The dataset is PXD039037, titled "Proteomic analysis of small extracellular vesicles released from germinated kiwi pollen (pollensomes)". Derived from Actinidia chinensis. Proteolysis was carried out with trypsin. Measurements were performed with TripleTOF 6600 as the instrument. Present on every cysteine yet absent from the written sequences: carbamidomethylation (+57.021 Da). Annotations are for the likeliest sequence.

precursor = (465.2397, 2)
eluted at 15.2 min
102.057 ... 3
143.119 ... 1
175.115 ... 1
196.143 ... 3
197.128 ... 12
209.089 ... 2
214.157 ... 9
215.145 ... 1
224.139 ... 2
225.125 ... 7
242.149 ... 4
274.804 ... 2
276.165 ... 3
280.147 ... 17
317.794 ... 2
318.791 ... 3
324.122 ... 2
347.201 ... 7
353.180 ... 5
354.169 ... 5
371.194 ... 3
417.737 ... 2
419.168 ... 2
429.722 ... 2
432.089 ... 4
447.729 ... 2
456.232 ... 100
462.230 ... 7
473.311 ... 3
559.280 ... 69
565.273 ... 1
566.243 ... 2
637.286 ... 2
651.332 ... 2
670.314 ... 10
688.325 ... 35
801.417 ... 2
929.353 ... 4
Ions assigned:
| m/z | ion |
|---|---|
| 276.165 | y2 |
| 347.201 | y3 |
| 462.230 | y4 |
| 559.280 | y5 |
| 280.147 | y5^2 |
| 688.325 | y6 |
| 801.417 | y7 |
| 242.149 | b2 |
| 371.194 | b3 |
| 670.314 | y6-H2O |
| 224.139 | b2-H2O |
| 225.125 | b2-NH3 |
| 353.180 | b3-H2O |
| 354.169 | b3-NH3 |
| 565.273 | b5-H2O |
| 566.243 | b5-NH3 |
| 637.286 | b6-NH3 |
| 214.157 | a2 |
| 456.232 | p-H2O^2 |
What it could be:
1. QIEPDATR: 95%
Chemical formula: C38H64N12O15 | Monoisotopic mass: 928.4614 Da | Backbone bonds with an ion: 6 of 7 | Precursor neutral mass: 928.465 Da | Stretches of unproven order: T7-R8